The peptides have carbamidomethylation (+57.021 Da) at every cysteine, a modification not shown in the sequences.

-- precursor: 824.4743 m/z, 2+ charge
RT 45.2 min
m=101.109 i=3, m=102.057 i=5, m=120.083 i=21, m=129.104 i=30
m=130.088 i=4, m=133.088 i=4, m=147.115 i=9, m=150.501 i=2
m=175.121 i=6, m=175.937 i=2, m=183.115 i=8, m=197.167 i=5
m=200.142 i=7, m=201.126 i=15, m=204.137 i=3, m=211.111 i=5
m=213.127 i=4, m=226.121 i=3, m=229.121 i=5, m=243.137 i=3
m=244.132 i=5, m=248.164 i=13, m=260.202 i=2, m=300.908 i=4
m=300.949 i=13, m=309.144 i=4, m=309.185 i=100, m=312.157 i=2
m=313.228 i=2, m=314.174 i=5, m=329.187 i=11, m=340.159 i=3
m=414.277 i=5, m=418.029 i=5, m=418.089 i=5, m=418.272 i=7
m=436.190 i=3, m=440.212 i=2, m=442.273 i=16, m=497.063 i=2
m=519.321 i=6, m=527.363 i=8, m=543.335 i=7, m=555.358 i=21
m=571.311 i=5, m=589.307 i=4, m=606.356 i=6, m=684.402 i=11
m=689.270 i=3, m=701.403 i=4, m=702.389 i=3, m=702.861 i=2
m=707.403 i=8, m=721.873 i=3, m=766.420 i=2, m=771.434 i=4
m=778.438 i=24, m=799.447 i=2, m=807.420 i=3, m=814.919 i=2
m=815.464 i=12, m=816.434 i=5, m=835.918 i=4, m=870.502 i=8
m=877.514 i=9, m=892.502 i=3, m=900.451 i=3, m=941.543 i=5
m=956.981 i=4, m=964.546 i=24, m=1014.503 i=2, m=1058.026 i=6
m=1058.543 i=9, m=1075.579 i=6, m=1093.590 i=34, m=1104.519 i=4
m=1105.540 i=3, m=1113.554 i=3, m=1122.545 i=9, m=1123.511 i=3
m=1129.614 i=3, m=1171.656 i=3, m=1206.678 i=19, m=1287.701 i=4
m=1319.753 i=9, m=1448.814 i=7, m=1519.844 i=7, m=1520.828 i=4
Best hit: KAELIESVATSTGLTK
Match probability: 99%
Also possible: none
Modified residues: none; Elemental formula: C71H126N18O26; Error: +15.1 ppm; Cleavages seen: 15 of 15; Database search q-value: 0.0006
Peak assignments: y11 = 1093.590; y1-H2O = 129.104; y8 = 778.438; y10 = 964.546; b5 = 555.358; y12 = 1206.678; b4 = 442.273; y2 = 248.164; precursor-H2O++ = 815.464; b6 = 684.402; b3 = 329.187; y1 = 147.115; y13 = 1319.753; y9 = 877.514; a5 = 527.363; b2-NH3 = 183.115; b8 = 870.502; y7 = 707.403; y15 = 1519.844; y14 = 1448.814; y4 = 418.272; b2 = 200.142; y6 = 606.356; y5 = 519.321; y11-H2O = 1075.579; a4 = 414.277; internal AEL = 314.174; imm. E = 102.057; b9 = 941.543; b7 = 771.434; y1-NH3 = 130.088; b13 = 1287.701; internal EL = 243.137; a1 = 101.109; b3-NH3 = 312.157

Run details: Experimental condition: material: bacterial cells; medium: meat simulation medium; time: exponential growth phase. Proteins were proteolysed with trypsin. Instrument: Q Exactive HF-X, HCD.